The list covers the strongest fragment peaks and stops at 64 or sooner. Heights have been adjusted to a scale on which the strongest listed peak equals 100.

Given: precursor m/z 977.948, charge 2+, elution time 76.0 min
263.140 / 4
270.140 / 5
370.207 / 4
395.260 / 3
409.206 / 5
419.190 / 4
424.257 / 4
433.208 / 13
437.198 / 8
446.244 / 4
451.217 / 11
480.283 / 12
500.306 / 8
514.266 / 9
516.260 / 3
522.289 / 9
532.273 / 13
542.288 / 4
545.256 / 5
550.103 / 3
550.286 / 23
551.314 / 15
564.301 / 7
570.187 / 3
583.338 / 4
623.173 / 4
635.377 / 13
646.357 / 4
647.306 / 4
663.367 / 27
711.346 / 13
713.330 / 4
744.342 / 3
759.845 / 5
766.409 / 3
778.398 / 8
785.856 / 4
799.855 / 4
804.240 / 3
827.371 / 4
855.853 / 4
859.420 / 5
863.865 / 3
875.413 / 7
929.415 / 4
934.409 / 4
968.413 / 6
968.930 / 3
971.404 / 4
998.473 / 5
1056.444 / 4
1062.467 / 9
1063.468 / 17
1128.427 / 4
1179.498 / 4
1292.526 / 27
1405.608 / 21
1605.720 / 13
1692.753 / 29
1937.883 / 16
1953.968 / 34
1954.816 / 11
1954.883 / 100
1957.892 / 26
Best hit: VYSSLLDDGM[+15.9949]FC[+57.0215]AGYLK
P(correct): 0.99
Monoisotopic mass: 1953.8852 Da; Intensity explained: 59%; Bond coverage: 10 of 16; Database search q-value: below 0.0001
Peak annotations: b_2 (263.140), a_4 (409.206), b_4-H2O (419.190), b_4 (437.198), int. YSSL (451.217), y_4 (480.283), a_5 (522.289), b_5-H2O (532.273), b_5 (550.286), y_5 (551.314), a_6 (635.377), b_6 (663.367), y_6 (711.346), y_13 2+ (759.845), b_7 (778.398), b_8-H2O (875.413), parent-H2O 2+ (968.930), y_9-CH4SO (998.473), y_9 (1062.467), y_11 (1292.526), y_12 (1405.608), y_14 (1605.720), y_15 (1692.753), parent (1954.883)

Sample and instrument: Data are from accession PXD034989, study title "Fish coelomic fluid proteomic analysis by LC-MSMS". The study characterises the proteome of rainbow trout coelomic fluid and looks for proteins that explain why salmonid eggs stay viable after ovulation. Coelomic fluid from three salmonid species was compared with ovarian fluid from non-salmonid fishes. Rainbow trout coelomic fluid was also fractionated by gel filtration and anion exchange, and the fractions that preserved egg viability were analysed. Protease for the digest: trypsin. The measurements were made on timsTOF Pro.